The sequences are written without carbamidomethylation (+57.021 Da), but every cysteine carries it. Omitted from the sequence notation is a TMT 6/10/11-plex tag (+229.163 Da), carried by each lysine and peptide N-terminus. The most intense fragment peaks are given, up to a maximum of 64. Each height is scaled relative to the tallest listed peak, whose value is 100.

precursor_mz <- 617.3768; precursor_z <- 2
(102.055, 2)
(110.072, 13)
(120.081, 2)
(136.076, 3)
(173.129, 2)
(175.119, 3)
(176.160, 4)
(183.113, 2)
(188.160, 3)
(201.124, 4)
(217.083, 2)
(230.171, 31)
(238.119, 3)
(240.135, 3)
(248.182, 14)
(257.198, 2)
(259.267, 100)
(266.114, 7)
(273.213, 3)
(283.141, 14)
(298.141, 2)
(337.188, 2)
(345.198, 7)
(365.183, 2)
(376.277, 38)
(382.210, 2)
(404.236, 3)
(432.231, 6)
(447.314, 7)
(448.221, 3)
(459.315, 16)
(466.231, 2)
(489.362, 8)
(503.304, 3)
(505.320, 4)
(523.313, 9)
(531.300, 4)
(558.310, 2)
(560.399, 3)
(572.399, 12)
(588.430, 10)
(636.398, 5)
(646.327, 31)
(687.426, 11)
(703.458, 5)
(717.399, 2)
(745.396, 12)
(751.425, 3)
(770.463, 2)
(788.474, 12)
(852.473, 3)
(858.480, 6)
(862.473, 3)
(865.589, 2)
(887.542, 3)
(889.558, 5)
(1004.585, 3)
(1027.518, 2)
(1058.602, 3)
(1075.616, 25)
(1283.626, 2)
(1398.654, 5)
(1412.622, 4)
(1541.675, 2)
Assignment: DSVDVIK
ID confidence: 99%
Modified residues: only the fixed ones
Protein: Putative carbonic anhydrase YtiB (ytiB, O34872)
Location: 149-155
Taxon: Bacillus subtilis
Order not shown by the fragments: none
What each peak is: 376.277: y1 | 646.327: b4 | 230.171: cleaved tag | 745.396: b5 | 588.430: y3 | 489.362: y2 | 345.198: b1 | 858.480: b6 | 432.231: b2 | 889.558: y6 | 703.458: y4 | 531.300: b3 | 503.304: a3 | 404.236: a2 | 717.399: a5

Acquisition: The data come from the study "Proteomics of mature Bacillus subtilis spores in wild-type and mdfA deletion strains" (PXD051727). Sample organism: Bacillus subtilis PY79. Experimental condition: strain: PY79; material: mature spores; extract: high pH reversed-phase peptide fraction; fraction: 1. The sample was digested using trypsin. The mass spectrometer used for acquisition was Orbitrap Fusion.